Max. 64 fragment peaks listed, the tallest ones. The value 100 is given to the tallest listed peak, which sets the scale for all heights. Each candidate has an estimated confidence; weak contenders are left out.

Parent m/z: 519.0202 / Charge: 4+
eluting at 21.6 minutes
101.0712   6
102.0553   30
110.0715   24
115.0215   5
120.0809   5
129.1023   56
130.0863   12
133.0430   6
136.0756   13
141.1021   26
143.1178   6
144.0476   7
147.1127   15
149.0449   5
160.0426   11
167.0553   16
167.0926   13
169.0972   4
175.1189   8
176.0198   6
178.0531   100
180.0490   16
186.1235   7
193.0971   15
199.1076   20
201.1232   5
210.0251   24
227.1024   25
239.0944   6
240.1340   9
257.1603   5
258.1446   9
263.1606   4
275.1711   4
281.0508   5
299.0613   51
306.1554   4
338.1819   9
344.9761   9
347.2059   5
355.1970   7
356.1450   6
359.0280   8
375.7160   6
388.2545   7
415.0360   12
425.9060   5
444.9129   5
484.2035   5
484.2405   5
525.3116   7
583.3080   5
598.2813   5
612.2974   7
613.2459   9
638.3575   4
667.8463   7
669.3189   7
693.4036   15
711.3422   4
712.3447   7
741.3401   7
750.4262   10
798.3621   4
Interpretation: [Carbamidomethyl]-KPEEGAEPEKEVPAHLQK
Estimated probability: 25%
Could also be: K[Carbamidomethyl]PEEGAEPEKEVPAHLQK (confidence 10%); KPEEGAE[Carbamidomethyl]PEKEVPAHLQK (confidence 10%); KPEE[Carbamidomethyl]GAEPEKEVPAHLQK (confidence 5%)
The site of the modification is ambiguous.
Annotation (best match):
101.0712   6 Q immonium
102.0553   30 E immonium
110.0715   24 H immonium
115.0215   5 unknown
120.0809   5 unknown
129.1023   56 y1-H2O
130.0863   12 y1-NH3
133.0430   6 unknown
136.0756   13 unknown
141.1021   26 unknown
143.1178   6 unknown
144.0476   7 unknown
147.1127   15 y1
149.0449   5 unknown
160.0426   11 unknown
167.0553   16 unknown
167.0926   13 unknown
169.0972   4 unknown
175.1189   8 unknown
176.0198   6 unknown
178.0531   100 unknown
180.0490   16 unknown
186.1235   7 b1
193.0971   15 unknown
199.1076   20 unknown
201.1232   5 unknown
210.0251   24 unknown
227.1024   25 unknown
239.0944   6 unknown
240.1340   9 unknown
257.1603   5 y2-H2O
258.1446   9 y2-NH3
263.1606   4 y4++
275.1711   4 y2
281.0508   5 unknown
299.0613   51 unknown
306.1554   4 unknown
338.1819   9 unknown
344.9761   9 unknown
347.2059   5 y6++
355.1970   7 unknown
356.1450   6 unknown
359.0280   8 unknown
375.7160   6 unknown
388.2545   7 y3
415.0360   12 unknown
425.9060   5 y11+++
444.9129   5 unknown
484.2035   5 unknown
484.2405   5 unknown
525.3116   7 y4
583.3080   5 unknown
598.2813   5 b5
612.2974   7 unknown
613.2459   9 unknown
638.3575   4 y11++
667.8463   7 unknown
669.3189   7 b6
693.4036   15 y6
711.3422   4 unknown
712.3447   7 unknown
741.3401   7 unknown
750.4262   10 unknown
798.3621   4 b7

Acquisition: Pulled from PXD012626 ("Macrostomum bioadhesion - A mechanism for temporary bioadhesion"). The sample was prepared from Macrostomum lignano. Sample conditions: strain: DV1; material: adhesive footprints. Proteins were digested with trypsin. Recorded with HCD fragmentation (instrument: Q Exactive).